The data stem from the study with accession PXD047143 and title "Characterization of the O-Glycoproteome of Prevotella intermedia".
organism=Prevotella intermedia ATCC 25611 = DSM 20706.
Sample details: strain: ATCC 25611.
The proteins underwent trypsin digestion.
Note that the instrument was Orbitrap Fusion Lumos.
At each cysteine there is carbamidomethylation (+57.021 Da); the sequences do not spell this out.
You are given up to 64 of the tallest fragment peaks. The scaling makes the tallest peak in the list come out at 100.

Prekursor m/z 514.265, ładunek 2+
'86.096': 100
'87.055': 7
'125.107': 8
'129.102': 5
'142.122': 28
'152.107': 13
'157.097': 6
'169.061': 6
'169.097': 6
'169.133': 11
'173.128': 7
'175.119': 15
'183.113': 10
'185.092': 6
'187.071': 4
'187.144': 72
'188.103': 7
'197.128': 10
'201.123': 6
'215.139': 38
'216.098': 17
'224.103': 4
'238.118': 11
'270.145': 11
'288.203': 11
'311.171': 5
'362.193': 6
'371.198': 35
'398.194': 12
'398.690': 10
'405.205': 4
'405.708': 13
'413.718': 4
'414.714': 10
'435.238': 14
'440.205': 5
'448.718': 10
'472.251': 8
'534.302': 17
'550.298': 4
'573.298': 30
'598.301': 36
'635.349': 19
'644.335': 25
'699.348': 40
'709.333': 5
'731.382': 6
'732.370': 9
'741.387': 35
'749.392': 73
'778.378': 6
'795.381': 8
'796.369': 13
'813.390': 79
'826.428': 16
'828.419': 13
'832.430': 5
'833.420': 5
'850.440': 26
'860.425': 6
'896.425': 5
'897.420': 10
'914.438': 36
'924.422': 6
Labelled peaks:
ion	m/z
y1 +R	175.12
y2 +L	288.20
y3 +M(ox)	435.24
y4 +Y	598.30
y5 +T	699.35
y6 +N	813.39
y7 +T	914.44
b2 +LT	215.14
y4-CH4SO	534.30
y5-CH4SO	635.35
y6-CH4SO	749.39
y6-H2O	795.38
y6-NH3	796.37
y6-H2O++	398.19
y6-NH3++	398.69
y7-CH4SO	850.44
y7-H2O	896.43
y7-H2O++	448.72
b2-H2O	197.13
b3-H2O	311.17
a2	187.14
int TN-CO	188.10
int TN	216.10
immonium L/I	86.10
immonium N	87.06
Proposed peptide: LTNTYM(ox)LR
How sure: 99%
Elemental formula: C44H74N12O14S
Species: Prevotella intermedia
Precursor neutral mass: 1026.515 Da
Residues whose order the peaks leave open: none